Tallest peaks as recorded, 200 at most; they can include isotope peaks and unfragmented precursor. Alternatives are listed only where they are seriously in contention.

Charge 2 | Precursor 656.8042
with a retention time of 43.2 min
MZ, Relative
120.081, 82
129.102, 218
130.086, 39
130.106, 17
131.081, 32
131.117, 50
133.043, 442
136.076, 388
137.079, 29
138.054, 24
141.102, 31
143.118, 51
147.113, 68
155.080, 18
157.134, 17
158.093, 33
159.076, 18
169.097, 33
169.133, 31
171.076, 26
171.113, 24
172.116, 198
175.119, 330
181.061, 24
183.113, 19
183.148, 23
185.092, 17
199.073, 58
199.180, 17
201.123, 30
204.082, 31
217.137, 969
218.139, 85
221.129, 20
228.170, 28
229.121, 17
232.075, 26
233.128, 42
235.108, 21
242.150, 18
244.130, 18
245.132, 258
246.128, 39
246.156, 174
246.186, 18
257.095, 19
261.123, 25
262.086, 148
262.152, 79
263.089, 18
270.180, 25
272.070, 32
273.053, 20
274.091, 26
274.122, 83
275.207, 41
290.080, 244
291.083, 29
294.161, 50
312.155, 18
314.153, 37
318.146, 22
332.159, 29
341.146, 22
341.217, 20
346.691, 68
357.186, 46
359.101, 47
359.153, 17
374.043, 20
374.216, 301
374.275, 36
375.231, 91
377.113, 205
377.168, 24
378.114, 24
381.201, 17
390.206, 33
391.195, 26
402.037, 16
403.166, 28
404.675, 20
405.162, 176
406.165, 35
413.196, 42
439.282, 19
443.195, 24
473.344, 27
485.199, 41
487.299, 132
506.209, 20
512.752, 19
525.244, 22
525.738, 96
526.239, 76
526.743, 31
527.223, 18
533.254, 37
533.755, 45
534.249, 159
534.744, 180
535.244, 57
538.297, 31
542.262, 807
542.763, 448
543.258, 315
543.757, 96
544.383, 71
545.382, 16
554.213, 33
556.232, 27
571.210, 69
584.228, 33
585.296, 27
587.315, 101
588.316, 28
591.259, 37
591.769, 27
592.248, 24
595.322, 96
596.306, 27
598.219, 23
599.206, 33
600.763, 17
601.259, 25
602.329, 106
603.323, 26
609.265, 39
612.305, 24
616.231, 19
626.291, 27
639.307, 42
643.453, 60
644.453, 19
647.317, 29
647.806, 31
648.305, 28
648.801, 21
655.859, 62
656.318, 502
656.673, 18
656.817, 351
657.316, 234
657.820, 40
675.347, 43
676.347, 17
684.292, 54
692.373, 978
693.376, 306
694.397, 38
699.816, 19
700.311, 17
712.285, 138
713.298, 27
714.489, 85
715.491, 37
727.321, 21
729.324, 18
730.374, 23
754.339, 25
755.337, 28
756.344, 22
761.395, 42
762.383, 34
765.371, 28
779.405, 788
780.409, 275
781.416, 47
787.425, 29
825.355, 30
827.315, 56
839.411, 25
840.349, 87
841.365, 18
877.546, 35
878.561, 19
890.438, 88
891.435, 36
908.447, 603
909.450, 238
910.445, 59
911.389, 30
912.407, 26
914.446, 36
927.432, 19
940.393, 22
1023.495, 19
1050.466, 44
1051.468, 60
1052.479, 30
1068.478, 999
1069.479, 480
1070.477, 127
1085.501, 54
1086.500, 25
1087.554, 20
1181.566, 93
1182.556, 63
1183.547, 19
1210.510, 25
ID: MLC(cam)ESPGYLSR
Reliability: secure
Lower-ranked matches: none
Modified residues: carbamidomethylation on C3
Backbone bonds with an ion: 10 of 10
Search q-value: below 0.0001
Species: Dicentrarchus labrax
Observed mass: 1311.594 Da
Order not shown by the fragments: none
Annotation: imm(C(cam)) (133.043); imm(Y) (136.076); imm(Y) M+1 (137.079); int(PG) (155.080); y1-NH3 (158.093); y1 (175.119); int(LS-H2O) (183.113); int(SP) (185.092); int(LS) (201.123); a2 (217.137); a2 M+1 (218.139); b2 (245.132); int(LC(cam)-CO) (246.128); int(C(cam)E-CO) (262.086); y2 (262.152); int(C(cam)E-CO) M+1 (263.089); int(C(cam)E-H2O) (272.070); int(LC(cam)) (274.122); int(C(cam)E) (290.080); int(C(cam)E) M+1 (291.083); int(PGY) (318.146); y6++ (346.691); int(C(cam)ES-H2O) (359.101); y3 (375.231); int(C(cam)ES) (377.113); a3 (377.168); int(C(cam)ES) M+1 (378.114); y7-H2O++ (381.201); y7++ (390.206); int(LC(cam)E) (403.166); b3 (405.162); b3 M+1 (406.165); y9-H2O++ (525.738); y9-H2O++ M+1 (526.239); y9-H2O++ M+2 (526.743); y9++ (534.744); y9++ M+1 (535.244); y4 (538.297); y5 (595.322); precursor-H2O++ (647.806); precursor-H2O++ M+1 (648.305); precursor-H2O++ M+2 (648.801); y6-NH3 (675.347); y6-NH3 M+1 (676.347); y6 (692.373); y6 M+1 (693.376); y7-H2O (761.395); y7-NH3 (762.383); y7 (779.405); y7 M+1 (780.409); y7 M+2 (781.416); y8-H2O (890.438); y8-H2O M+1 (891.435); y8 (908.447); y8 M+1 (909.450); y9-H2O (1050.466); b9 (1051.468); b9 M+1 (1052.479); y9 (1068.478); y9 M+1 (1069.479); y9 M+2 (1070.477); y10 (1181.566)

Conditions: Sample origin: Dicentrarchus labrax. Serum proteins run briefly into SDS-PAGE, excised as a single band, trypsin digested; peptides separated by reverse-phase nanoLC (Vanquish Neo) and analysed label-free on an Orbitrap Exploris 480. The sample: material: blood serum. Protease for the digest: trypsin. Acquisition was done on Orbitrap Exploris 480.